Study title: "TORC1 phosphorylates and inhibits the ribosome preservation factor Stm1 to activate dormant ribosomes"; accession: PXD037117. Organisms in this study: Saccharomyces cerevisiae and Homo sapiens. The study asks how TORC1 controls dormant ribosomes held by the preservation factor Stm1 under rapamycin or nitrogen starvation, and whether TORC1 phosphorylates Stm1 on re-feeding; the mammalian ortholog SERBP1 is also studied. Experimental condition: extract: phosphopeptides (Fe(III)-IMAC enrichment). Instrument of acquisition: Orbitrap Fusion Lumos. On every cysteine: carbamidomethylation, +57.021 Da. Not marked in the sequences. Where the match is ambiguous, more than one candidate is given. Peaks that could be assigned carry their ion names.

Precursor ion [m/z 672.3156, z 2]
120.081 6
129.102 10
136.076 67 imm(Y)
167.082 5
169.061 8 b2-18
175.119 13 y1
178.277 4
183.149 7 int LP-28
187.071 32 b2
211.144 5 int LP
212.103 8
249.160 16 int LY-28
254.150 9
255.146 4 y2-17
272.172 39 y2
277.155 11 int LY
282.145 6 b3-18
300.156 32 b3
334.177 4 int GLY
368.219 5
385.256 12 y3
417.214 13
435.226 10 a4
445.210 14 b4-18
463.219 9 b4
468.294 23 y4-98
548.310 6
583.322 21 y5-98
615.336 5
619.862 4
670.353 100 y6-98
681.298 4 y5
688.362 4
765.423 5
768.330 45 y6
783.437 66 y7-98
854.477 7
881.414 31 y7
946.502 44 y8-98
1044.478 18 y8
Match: EGLYLSDT(ph)LPR (99%)
Chemical formula: C56H91N14O22P; Observed mass: 1342.617 Da; Order not shown by the fragments: E1-G2, D7-T8